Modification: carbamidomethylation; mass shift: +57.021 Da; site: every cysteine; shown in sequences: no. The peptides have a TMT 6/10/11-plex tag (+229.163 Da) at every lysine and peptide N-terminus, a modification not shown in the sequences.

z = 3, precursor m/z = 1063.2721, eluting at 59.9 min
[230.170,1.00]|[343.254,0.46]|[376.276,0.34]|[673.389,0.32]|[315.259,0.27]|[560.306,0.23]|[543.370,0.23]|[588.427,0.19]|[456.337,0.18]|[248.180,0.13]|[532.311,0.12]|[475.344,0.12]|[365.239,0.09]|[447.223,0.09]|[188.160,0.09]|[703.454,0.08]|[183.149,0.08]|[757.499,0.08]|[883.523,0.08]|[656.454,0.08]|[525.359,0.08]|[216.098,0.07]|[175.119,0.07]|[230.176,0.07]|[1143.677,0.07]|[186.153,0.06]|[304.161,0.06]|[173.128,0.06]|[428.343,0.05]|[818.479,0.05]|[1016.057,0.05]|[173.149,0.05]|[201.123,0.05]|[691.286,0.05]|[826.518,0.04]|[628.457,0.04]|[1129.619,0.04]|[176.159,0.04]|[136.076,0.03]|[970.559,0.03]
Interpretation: LISLTSALDENKDGNINIDDLVK, confident, 99%
Formula: C131[13C]12H242N31[15N]3O46 | Mass error: -0.4 ppm | Matched intensity: 65% | Backbone bonds with an ion: 11 of 22 | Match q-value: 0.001 | Organism: Rattus norvegicus | Observed mass: 3186.794 Da | Order not shown by the fragments: S6-D9, E10-I18
Annotated peaks: tag ion 230.170; b1 343.254; y1 376.276; a1 315.259; b3 543.370; y3 588.427; b2 456.337; y2 475.344; y4 703.454; b5 757.499; b4 656.454; b3-H2O 525.359; b9 1143.677; internal-IS-CO 173.128; a2 428.343; y5 818.479; internal-IS 201.123; b6-H2O 826.518; a4 628.457

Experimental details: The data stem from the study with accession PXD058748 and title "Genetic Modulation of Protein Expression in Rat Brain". Sample from Rattus norvegicus. Enzyme used for proteolysis: trypsin. Spectra were acquired by HCD fragmentation; the instrument was Orbitrap Fusion.